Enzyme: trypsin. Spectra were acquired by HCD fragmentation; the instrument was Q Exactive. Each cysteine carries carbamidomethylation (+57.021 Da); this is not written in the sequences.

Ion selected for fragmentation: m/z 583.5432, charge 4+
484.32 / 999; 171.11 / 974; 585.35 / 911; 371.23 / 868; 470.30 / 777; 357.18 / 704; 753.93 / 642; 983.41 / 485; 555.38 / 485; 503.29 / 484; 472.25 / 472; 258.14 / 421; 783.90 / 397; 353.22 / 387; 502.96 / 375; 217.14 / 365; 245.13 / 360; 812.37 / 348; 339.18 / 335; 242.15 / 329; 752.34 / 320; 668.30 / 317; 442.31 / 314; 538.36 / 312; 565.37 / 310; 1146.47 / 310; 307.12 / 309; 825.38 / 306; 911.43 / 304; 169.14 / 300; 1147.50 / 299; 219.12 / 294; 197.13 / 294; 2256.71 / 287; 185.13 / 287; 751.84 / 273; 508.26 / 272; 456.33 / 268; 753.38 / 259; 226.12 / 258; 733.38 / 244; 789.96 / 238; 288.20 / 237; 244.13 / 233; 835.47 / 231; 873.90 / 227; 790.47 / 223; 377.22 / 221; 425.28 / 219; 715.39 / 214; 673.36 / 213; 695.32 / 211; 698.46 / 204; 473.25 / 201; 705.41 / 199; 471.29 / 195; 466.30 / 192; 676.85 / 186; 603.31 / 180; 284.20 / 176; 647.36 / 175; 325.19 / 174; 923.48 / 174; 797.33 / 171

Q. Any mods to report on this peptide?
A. No, none to report.

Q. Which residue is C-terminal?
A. The residue is arginine (R).

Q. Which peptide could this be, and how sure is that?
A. DKDIIPFIDKYWECMTTR (99%)

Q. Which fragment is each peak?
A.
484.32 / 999 ?; 171.11 / 974 ?; 585.35 / 911 ?; 371.23 / 868 ?; 470.30 / 777 ?; 357.18 / 704 ?; 753.93 / 642 ?; 983.41 / 485 y7; 555.38 / 485 ?; 503.29 / 484 ?; 472.25 / 472 b4; 258.14 / 421 ?; 783.90 / 397 ?; 353.22 / 387 ?; 502.96 / 375 ?; 217.14 / 365 ?; 245.13 / 360 ?; 812.37 / 348 ?; 339.18 / 335 ?; 242.15 / 329 ?; 752.34 / 320 y11 2+ iso1; 668.30 / 317 y5; 442.31 / 314 ?; 538.36 / 312 ?; 565.37 / 310 ?; 1146.47 / 310 y8; 307.12 / 309 ?; 825.38 / 306 y12 2+; 911.43 / 304 ?; 169.14 / 300 ?; 1147.50 / 299 ?; 219.12 / 294 ?; 197.13 / 294 ?; 2256.71 / 287 ?; 185.13 / 287 ?; 751.84 / 273 y11 2+; 508.26 / 272 y4; 456.33 / 268 ?; 753.38 / 259 ?; 226.12 / 258 b2-H2O; 733.38 / 244 ?; 789.96 / 238 ?; 288.20 / 237 ?; 244.13 / 233 b2; 835.47 / 231 ?; 873.90 / 227 y13 2+; 790.47 / 223 ?; 377.22 / 221 y3; 425.28 / 219 ?; 715.39 / 214 ?; 673.36 / 213 ?; 695.32 / 211 ?; 698.46 / 204 ?; 473.25 / 201 ?; 705.41 / 199 ?; 471.29 / 195 ?; 466.30 / 192 ?; 676.85 / 186 ?; 603.31 / 180 ?; 284.20 / 176 ?; 647.36 / 175 ?; 325.19 / 174 ?; 923.48 / 174 ?; 797.33 / 171 y6